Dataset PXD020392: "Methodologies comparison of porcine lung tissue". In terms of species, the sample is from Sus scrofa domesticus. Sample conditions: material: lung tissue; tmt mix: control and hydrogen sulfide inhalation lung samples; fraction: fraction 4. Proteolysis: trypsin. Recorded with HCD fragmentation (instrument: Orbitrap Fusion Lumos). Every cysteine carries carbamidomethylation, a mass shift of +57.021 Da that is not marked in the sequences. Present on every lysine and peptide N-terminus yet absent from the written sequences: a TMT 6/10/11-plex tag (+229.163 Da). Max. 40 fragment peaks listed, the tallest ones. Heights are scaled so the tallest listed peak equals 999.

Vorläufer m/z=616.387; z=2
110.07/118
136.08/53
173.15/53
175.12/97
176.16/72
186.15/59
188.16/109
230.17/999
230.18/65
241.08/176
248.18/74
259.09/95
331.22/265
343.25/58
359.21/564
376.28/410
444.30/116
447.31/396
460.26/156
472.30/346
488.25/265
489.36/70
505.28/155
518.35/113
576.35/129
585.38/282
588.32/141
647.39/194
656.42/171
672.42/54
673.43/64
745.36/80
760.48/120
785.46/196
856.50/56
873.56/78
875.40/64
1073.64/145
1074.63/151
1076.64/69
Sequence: ELIAEAK (55%); alternatively ELLAEAK (35%); alternatively EILAEAK (5%)
Precursor neutral mass: 1230.759 Da
Assigned peaks for the first candidate: cleaved tag 230.17; b1 359.21; y1 376.28; y2 447.31; b2 472.30; b3 585.38; a1 331.22; b5 785.46; y4 647.39; b4 656.42; y3 576.35; y5 760.48; a2 444.30; y6 873.56; b6 856.50